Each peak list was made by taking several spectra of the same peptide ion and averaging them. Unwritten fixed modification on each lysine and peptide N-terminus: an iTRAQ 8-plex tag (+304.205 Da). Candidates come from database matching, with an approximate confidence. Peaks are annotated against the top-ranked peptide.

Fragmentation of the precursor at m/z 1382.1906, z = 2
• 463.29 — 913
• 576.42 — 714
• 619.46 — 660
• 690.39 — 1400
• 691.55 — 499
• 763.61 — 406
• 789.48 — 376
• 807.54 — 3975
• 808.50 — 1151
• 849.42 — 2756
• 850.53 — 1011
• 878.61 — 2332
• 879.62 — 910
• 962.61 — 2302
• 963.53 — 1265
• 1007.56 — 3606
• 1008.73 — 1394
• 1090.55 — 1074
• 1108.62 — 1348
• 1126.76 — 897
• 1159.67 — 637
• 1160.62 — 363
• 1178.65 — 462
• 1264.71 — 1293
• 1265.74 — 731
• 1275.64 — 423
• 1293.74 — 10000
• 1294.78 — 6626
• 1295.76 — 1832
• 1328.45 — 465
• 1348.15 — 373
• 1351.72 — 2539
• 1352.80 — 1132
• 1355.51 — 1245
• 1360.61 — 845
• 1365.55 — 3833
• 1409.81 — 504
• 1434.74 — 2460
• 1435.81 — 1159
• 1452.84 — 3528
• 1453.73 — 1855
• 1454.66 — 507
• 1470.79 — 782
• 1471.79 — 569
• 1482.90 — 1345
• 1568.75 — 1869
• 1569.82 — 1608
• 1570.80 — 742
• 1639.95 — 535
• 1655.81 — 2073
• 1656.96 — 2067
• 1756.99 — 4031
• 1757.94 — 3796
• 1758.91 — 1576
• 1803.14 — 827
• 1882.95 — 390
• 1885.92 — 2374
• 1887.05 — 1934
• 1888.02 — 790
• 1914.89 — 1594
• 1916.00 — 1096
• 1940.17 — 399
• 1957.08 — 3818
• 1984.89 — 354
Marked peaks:
| m/z | ion |
|---|---|
| 576.42 | y6 |
| 849.42 | y8 +SW |
| 962.61 | y9 +L |
| 1293.74 | y12 +PAY |
| 1568.75 | y15 +SST |
| 1655.81 | y16 +S |
| 1756.99 | y17 +T |
| 1885.92 | y18 +E |
| 1957.08 | y19 +A |
| 807.54 | b6 |
| 878.61 | b7 +A |
| 1007.56 | b8 +E |
| 1108.62 | b9 +T |
| 1470.79 | b13 |
| 1914.89 | b17 |
| 1275.64 | y12-H2O |
| 619.46 | b4-H2O |
| 690.39 | b5-H2O |
| 789.48 | b6-H2O |
| 1090.55 | b9-H2O |
| 1264.71 | b11-H2O |
| 1351.72 | b12-H2O |
| 1452.84 | b13-H2O |
| 463.29 | y5 or b2 |
| 691.55 | b5-H2O iso1 |
| 808.50 | b6 iso1 |
| 879.62 | b7 iso1 |
| 963.53 | y9 iso1 |
| 1008.73 | b8 iso1 |
| 1265.74 | b11-H2O iso1 |
| 1294.78 | y12 iso1 |
| 1352.80 | b12-H2O iso1 |
| 1453.73 | b13-H2O iso1 |
| 1471.79 | b13 iso1 |
| 1569.82 | y15 iso1 |
| 1656.96 | y16 iso1 |
| 1757.94 | y17 iso1 |
| 1887.05 | y18 iso1 |
| 1916.00 | b17 iso1 |
Call: ASSSAVAETSSSTPAYLSWLSGGSR
How sure: good
Modified residues: only the fixed ones
Chemical formula: C111[13C]7H187N32[15N]O43
Monoisotopic mass: 2762.3666 Da
Bonds covered: 9 of 24
Source protein: Probable mitochondrial-processing peptidase subunit alpha-1, mitochondrial (MPPalpha1, Q9ZU25)
Residues the ladder does not order: A1-V6, S11-T13, P14-Y16, S18-W19, L20-R25

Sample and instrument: Derived from Arabidopsis thaliana. Peptides were fragmented with CID. MS2 resolution: low (0.5 m/z tolerance).